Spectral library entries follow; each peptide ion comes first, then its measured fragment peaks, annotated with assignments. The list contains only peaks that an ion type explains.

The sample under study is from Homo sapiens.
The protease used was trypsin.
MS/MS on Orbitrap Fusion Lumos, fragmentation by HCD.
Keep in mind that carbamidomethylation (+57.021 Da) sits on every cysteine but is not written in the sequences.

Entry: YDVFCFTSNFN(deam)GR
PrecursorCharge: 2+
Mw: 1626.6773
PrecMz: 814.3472
MZ: [120.08, 133.04, 136.08, 175.12, 219.15, 232.14, 247.14, 251.10, 279.10, 280.11, 308.11, 329.16, 330.14, 347.17, 350.17, 378.17, 407.18, 494.24, 608.28, 695.31, 796.36, 943.43, 1086.44, 1103.46, 1250.53, 1349.59]
abundance: [17, 5, 20, 7, 8, 100, 4, 18, 77, 5, 17, 5, 4, 23, 5, 33, 5, 10, 8, 25, 41, 48, 5, 48, 30, 4]
assignment: ["immonium F", "immonium C(cam)", "immonium Y", "y1", "int. VF-CO", "y2", "int. VF", "a2", "b2", "int. FC-CO", "int. FC", "y3-H2O", "y3-NH3", "y3", "a3", "b3", "int. VFC", "y4", "y5", "y6", "y7", "y8", "y9-NH3", "y9", "y10", "y11"]
Reliability: 99%